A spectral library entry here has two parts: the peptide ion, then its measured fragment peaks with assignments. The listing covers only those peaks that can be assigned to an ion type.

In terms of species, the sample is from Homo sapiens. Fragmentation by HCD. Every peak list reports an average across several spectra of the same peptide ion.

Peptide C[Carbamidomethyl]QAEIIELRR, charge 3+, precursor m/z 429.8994
112.087 7 <imm. R-NH3>
173.092 7 <internal-AE-CO>
175.119 43 <y1>
201.087 15 <internal-AE>
222.656 30 <y3++>
272.070 12 <b2-NH3>
289.097 14 <b2>
343.720 17 <y5++>
400.262 42 <y6++>
423.896 8 <parent-H2O+++>
424.230 9 <parent-H2O+++ M+1>
444.305 7 <y3>
455.777 17 <y7-H2O++>
464.783 30 <y7++>
500.302 100 <y8++>
555.818 70 <y9-NH3++>
564.331 20 <y9++>
669.405 20 <y5-NH3>
Match probability: 0.99